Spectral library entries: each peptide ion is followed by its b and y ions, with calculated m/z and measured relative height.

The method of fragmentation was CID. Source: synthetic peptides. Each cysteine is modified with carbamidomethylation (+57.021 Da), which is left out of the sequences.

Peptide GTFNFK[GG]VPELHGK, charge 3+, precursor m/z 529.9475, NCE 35
159.076:0.02 "b2";204.134:0.02 "y2";227.642:0.02 "y4(2+)";341.193:0.79 "y3"
390.224:0.10 "y7(2+)";405.201:0.04 "b6(2+)";420.188:0.02 "b4";454.277:0.15 "y4"
503.261:0.06 "b8(2+)";511.293:0.18 "y8(2+)";567.256:0.05 "b5";583.320:0.04 "y5"
584.827:0.12 "y9(2+)";624.325:0.01 "b10(2+)";641.849:0.27 "y10(2+)";680.373:1.00 "y6"
692.854:0.03 "b11(2+)";715.383:0.43 "y11(2+)";779.441:0.06 "y7";809.394:0.08 "b6"
908.462:0.16 "b7"

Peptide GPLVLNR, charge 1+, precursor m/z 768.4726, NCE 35
268.166:0.73 "b3";289.162:0.26 "y2";367.234:0.86 "b4";402.246:0.36 "y3"
480.318:1.00 "b5";501.314:0.60 "y4";594.361:0.28 "b6";614.398:0.63 "y5"
711.451:0.28 "y6"

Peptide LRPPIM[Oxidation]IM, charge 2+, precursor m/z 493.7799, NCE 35
150.058:0.03 "y1";232.653:0.03 "b4(2+)";263.142:0.01 "y2";270.192:0.48 "b2"
362.712:0.03 "b6(2+)";410.178:0.16 "y3";419.254:1.00 "b7(2+)";437.238:0.19 "y7(2+)"
464.298:0.02 "b4";577.382:0.17 "b5";717.367:0.84 "y6";724.417:0.04 "b6"
837.502:0.17 "b7"

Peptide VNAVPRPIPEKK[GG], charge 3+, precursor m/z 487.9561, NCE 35
214.119:0.10 "b2";285.156:0.09 "b3";308.177:0.02 "y4(2+)";367.719:0.07 "b7(2+)"
384.224:0.06 "b4";389.251:0.02 "y2";424.261:0.02 "b8(2+)";539.822:1.00 "y8(2+)"
589.356:0.17 "y9(2+)";615.346:0.05 "y4";624.875:0.95 "y10(2+)";681.896:0.14 "y11(2+)"

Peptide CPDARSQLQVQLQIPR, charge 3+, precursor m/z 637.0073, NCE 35
258.091:0.05 "b2";272.172:0.31 "y2";313.703:0.02 "y5(2+)";373.118:0.07 "b3"
377.732:0.05 "y6(2+)";385.256:0.24 "y3";408.177:0.09 "b7(2+)";427.266:0.10 "y7(2+)"
444.155:0.14 "b4";464.719:0.16 "b8(2+)";491.296:0.07 "y8(2+)";513.314:0.60 "y4"
528.748:1.00 "b9(2+)";547.838:0.05 "y9(2+)";578.282:0.64 "b10(2+)";600.256:0.10 "b5"
611.867:0.07 "y10(2+)";626.398:0.84 "y5";642.312:0.10 "b11(2+)";655.383:0.03 "y11(2+)"
687.288:0.02 "b6";698.854:0.40 "b12(2+)";733.434:0.12 "y12(2+)";754.457:0.86 "y6"
762.883:0.36 "b13(2+)";768.952:0.19 "y13(2+)";815.346:0.10 "b7";819.425:0.38 "b14(2+)"
826.466:0.53 "y14(2+)";853.525:0.60 "y7";867.951:0.02 "b15(2+)";874.992:0.10 "y15(2+)"
928.431:0.17 "b8";981.584:0.16 "y8";1056.489:0.17 "b9";1094.668:0.03 "y9"
1155.557:0.09 "b10"